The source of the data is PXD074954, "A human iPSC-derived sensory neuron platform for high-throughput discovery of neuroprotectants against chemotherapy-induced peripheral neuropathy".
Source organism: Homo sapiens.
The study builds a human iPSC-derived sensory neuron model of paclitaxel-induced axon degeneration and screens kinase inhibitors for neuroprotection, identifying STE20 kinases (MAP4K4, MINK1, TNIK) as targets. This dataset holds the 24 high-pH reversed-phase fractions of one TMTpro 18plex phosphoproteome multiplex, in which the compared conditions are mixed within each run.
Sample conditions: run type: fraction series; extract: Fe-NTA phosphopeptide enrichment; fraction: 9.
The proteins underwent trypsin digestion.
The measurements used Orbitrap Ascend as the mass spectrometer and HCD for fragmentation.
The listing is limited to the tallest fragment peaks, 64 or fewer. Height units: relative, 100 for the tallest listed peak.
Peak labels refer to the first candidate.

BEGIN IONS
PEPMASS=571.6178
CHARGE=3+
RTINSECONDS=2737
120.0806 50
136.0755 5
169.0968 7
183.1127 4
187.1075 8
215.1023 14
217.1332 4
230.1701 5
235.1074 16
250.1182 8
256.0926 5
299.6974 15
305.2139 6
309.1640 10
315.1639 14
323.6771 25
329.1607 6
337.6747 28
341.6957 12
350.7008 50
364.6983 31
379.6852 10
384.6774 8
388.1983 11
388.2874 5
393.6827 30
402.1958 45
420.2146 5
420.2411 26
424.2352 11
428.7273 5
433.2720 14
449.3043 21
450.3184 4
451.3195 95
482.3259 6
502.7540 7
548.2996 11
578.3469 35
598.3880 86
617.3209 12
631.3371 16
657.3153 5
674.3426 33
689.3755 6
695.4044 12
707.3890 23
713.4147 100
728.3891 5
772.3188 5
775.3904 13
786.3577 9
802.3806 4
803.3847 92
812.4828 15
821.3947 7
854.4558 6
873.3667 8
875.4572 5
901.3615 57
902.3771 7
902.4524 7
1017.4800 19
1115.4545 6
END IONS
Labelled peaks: 713.4147 y3+; 451.3195 y1+; 803.3847 b5-H3PO4+; 598.3880 y2+; 901.3615 b5+; 120.0806 Imm-F; 674.3426 b4-H3PO4+; 420.2411 b1+; 1017.4800 b7-H3PO4+; 812.4828 y4+; 299.6974 y2++; 215.1023 internal VD; 617.3209 b3-H3PO4+; 695.4044 y3-H2O+; 548.2996 b2+; 187.1075 internal VD-CO; 873.3667 a5+; 902.4524 b6-H3PO4+; 305.2139 whole tag; 1115.4545 b7+; 772.3188 b4+
Proposed sequence: (+304.21)-DQS(+79.97)GEVDFK(+304.21)
Estimated probability: 0.99
Modifications: a TMTpro tag on the N-terminus, phosphorylation on S3 and a TMTpro tag on K9 | Precursor mass error: +0.0 ppm | Intensity explained: 55% | Bonds covered: 7 of 8 | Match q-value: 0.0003 | Protein match: Phosphorylase b kinase regulatory subunit alpha, skeletal muscle isoform (PHKA1, P46020) | Protein positions: 756-764 | Protein's organism: Homo sapiens | Order not fixed by the main ion series: S3-G4